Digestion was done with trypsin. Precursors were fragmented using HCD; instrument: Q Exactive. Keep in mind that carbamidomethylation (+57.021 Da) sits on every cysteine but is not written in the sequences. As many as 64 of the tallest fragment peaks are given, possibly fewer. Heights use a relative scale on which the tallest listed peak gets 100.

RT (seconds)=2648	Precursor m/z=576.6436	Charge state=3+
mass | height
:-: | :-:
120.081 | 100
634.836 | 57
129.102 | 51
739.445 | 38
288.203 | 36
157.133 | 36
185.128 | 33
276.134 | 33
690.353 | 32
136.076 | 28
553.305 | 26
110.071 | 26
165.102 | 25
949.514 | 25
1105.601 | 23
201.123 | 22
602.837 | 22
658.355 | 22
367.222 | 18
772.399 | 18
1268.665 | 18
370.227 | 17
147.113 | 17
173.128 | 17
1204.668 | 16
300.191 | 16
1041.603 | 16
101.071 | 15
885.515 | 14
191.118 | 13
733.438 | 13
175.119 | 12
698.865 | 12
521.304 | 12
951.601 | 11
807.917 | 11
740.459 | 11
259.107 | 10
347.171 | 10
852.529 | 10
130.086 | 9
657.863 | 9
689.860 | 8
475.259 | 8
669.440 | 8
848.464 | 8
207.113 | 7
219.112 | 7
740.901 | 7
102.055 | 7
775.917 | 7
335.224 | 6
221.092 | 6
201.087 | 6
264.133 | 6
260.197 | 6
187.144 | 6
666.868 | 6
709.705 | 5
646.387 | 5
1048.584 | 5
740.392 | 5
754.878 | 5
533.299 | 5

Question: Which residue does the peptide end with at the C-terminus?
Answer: Lysine, written K.

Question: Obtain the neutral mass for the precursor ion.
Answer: The calculation (m/z − 1.00728) × 3 returns 1726.909 Da.

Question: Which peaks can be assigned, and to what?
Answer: y1+ at 147.113 | y2+ at 260.197 | y6+ at 733.438 | y6++ at 367.222 | y7+ at 848.464 | y8+ at 949.514 | y8++ at 475.259 | y9+ at 1048.584 | y10+ at 1105.601 | y10++ at 553.305 | y11+ at 1268.665 | y11++ at 634.836 | y12++ at 698.865 | y13++ at 772.399 | y14++ at 807.917 | b2+ at 185.128 | y1-H2O+ at 129.102 | y1-NH3+ at 130.086 | y6-CH4SO+ at 669.440 | y6-CH4SO++ at 335.224 | y8-CH4SO+ at 885.515 | y10-CH4SO+ at 1041.603 | y10-CH4SO++ at 521.304 | y11-CH4SO+ at 1204.668 | y11-CH4SO++ at 602.837 | y12-CH4SO++ at 666.868 | y12-H2O++ at 689.860 | y12-NH3++ at 690.353 | y14-CH4SO++ at 775.917 | a2+ at 157.133 | int VT-CO at 173.128 | int AF-CO at 191.118 | int VT at 201.123 | int AF at 219.112 | int YG at 221.092 | int FQ at 276.134 | int AFQ at 347.171 | imm. Q at 101.071 | imm. F at 120.081 | imm. Y at 136.076

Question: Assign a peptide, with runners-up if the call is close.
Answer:
1. IAFQYGVTDLRGM[Oxidation]LK, probability 99%

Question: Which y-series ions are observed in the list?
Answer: y1, y2, y6, y7, y8, y9, y10, y11, y12, y13 and y14.